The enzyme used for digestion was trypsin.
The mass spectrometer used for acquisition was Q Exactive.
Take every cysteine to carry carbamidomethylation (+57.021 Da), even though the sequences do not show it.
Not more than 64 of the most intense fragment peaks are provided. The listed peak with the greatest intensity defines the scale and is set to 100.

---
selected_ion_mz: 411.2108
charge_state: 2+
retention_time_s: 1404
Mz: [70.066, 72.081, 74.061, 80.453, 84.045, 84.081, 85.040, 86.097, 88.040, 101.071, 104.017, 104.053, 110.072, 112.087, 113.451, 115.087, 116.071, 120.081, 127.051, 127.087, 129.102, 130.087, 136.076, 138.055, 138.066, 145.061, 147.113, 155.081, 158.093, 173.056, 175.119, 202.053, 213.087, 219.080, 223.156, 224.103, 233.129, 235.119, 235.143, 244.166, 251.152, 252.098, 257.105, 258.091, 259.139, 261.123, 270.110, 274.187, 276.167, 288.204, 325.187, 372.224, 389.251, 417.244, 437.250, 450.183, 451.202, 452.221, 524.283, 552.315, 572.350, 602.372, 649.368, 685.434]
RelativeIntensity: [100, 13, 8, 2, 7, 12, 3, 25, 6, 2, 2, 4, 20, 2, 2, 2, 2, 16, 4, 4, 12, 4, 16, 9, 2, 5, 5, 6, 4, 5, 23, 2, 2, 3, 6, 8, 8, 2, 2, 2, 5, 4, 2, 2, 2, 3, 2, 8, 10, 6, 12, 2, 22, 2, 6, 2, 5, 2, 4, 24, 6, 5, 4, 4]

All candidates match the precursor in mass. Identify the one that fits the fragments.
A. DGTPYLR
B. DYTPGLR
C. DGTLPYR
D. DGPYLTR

Select D (DGPYLTR). b and y ions that find a matching peak: 5 for A, 2 for B, 4 for C and 8 for D.

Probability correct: 99%
Peak annotations: 70.066 (imm P) | 74.061 (imm T) | 86.097 (imm L/I) | 88.040 (a1) | 112.087 (imm R-NH3) | 127.087 (int(GP-CO)) | 136.076 (imm Y) | 145.061 (a2) | 155.081 (int(GP)) | 158.093 (y1-NH3) | 173.056 (b2) | 175.119 (y1) | 233.129 (int(PY-CO)) | 252.098 (b3-H2O) | 259.139 (y2-NH3) | 261.123 (int(PY)) | 270.110 (b3) | 276.167 (y2) | 325.187 (y5(2+)) | 372.224 (y3-NH3) | 389.251 (y3) | 552.315 (y4) | 649.368 (y5)